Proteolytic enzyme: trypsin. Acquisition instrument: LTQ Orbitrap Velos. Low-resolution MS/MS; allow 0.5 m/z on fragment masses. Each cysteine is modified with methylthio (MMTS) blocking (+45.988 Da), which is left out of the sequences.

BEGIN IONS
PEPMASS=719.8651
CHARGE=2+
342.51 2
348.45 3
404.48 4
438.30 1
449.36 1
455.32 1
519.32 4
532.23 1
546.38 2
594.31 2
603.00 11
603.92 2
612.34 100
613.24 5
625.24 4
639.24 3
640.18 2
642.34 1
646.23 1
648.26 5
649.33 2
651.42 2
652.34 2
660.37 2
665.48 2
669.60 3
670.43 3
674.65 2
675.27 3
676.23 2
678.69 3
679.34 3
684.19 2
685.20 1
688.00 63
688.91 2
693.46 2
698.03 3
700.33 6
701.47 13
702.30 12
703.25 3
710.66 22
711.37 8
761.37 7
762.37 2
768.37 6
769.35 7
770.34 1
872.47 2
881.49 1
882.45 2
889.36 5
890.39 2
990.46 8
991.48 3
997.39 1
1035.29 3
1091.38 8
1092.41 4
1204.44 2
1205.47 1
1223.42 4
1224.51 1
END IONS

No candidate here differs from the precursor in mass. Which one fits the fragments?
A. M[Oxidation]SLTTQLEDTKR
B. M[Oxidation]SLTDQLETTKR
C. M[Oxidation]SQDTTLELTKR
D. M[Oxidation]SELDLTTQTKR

A = M[Oxidation]SLTTQLEDTKR. The counts of b and y ions that match are 15 for A, 11 for B, 5 for C and 6 for D.

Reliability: 99%
Ions assigned: y4 519.32; y9++ 546.38; y10++ 603.00; y5 648.26; y5 isotope 649.33; precursor-H2O++ 710.66; y6 761.37; y6 isotope 762.37; y7-NH3 872.47; y7 889.36; y7 isotope 890.39; y8 990.46; y8 isotope 991.48; b9 1035.29; y9 1091.38; y9 isotope 1092.41